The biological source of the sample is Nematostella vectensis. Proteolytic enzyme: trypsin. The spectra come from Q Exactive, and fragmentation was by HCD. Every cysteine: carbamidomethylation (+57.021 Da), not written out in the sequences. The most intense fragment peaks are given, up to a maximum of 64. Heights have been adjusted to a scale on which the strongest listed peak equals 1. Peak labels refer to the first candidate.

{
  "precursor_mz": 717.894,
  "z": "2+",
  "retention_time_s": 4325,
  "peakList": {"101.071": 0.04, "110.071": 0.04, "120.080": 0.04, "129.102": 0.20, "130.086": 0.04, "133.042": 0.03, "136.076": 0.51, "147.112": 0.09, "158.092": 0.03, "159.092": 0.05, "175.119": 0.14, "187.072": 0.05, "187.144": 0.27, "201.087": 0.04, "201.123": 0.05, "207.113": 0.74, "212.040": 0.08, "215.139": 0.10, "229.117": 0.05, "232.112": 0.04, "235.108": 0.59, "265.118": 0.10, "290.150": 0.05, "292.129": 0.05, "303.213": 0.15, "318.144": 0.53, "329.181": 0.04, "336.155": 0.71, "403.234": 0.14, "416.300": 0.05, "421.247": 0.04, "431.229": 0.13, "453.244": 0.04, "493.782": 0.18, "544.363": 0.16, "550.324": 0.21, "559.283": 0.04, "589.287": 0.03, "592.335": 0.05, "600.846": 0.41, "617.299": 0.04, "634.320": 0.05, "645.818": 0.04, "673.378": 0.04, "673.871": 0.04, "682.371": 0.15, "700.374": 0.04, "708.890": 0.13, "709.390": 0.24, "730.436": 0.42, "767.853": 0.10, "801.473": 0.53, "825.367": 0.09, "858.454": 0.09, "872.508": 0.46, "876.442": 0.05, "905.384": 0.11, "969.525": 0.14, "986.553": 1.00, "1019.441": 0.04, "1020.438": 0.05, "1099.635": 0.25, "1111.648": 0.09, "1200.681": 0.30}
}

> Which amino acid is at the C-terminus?
Residue: lysine (K).

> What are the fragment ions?
147.11: y1 +K
303.21: y2 +R
416.30: y3 +L
544.36: y4 +Q
730.44: y5 +W
801.47: y6 +A
872.51: y7 +A
986.55: y8 +N
493.78: y8^2
1099.64: y9 +I
550.32: y9^2
1200.68: y10 +T
600.85: y10^2
682.37: y11^2 +Y
235.11: b2 +AY
336.16: b3 +T
634.32: b6 +INA
129.10: y1-H2O
130.09: y1-NH3
969.53: y8-NH3
592.34: y10-NH3^2
673.38: y11-H2O^2
673.87: y11-NH3^2
318.14: b3-H2O
431.23: b4-H2O
617.30: b6-NH3
207.11: a2
708.89: parent-H2O^2
709.39: parent-NH3^2
187.14: internal-TI-CO
215.14: internal-TI
265.12: internal-YT
329.18: internal-TIN
101.07: imm Q
136.08: imm Y
159.09: imm W

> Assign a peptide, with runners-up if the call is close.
{"AYTINAAWQLRK": "99%"}

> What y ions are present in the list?
y1, y2, y3, y4, y5, y6, y7, y8, y9, y10 and y11.

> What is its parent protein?
Amidohydrolase 3 domain-containing protein (NEMVEDRAFT_v1g202708, A7RVE1), residues 497 to 508 (other genes whose proteins hold it: 2).